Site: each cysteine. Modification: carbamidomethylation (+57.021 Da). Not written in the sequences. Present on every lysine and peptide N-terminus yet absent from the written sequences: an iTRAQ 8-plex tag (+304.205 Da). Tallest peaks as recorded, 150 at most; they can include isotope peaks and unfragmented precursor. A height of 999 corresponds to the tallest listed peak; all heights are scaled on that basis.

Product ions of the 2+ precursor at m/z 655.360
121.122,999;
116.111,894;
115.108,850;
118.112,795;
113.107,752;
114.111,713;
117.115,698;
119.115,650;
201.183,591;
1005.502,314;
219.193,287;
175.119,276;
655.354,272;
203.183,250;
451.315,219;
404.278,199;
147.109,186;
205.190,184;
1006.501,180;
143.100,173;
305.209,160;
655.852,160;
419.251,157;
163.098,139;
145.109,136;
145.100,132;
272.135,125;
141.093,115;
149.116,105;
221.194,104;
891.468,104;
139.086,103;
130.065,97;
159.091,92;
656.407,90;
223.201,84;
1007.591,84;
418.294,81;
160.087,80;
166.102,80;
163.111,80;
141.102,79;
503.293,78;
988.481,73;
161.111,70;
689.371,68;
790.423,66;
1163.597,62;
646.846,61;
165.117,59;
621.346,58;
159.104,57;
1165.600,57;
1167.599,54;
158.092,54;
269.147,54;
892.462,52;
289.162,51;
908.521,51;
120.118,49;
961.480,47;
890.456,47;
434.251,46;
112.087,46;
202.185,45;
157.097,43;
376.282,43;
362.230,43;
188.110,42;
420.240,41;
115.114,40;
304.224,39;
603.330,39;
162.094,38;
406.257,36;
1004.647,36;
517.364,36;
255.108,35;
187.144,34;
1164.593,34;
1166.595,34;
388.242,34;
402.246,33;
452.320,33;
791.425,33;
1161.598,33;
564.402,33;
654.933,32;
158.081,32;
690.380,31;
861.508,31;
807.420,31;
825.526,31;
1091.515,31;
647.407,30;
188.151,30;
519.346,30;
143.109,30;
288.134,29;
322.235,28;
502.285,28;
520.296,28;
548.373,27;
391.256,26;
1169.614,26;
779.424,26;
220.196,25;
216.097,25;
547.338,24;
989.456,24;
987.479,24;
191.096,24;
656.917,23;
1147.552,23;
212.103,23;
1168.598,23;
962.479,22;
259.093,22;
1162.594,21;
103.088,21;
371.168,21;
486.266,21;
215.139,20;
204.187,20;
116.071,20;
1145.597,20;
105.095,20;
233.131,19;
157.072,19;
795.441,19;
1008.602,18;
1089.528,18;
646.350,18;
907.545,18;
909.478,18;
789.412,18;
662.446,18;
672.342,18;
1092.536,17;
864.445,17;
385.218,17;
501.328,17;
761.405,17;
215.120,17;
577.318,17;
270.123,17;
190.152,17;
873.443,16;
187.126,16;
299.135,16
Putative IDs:
1. NTTWTINR, 99%
Modifications: only the fixed ones
Monoisotopic mass: 1308.7093 Da
Source protein: Amino acid transport system substrate-binding protein (MAE_57080, B0JHW8)
Organism: Microcystis aeruginosa
Measured neutral mass: 1308.705 Da
Order not fixed by the main ion series: none
Peak identities: 175.119: y1 | 289.162: y2 | 402.246: y3 | 503.293: y4 | 689.371: y5 | 790.423: y6 | 891.468: y7 | 419.251: b1 | 520.296: b2 | 621.346: b3 | 158.092: y1-NH3 | 272.135: y2-NH3 | 385.218: y3-NH3 | 486.266: y4-NH3 | 672.342: y5-NH3 | 789.412: b4-H2O | 890.456: b5-H2O | 391.256: a1 | 646.350: prec-H2O 2+ | 646.846: prec-NH3 2+ | 112.087: Imm-R-NH3 | 159.091: Imm-W | 113.107: tag reporter | 114.111: tag reporter | 115.108: tag reporter | 115.114: tag reporter | 116.111: tag reporter | 117.115: tag reporter | 118.112: tag reporter | 119.115: tag reporter | 120.118: tag reporter | 121.122: tag reporter | 690.380: y5 isotope | 791.425: y6 isotope

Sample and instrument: The sample material stems from Microcystis aeruginosa. Cleavage enzyme: trypsin. Note that the data were acquired on Q Exactive HF with HCD fragmentation.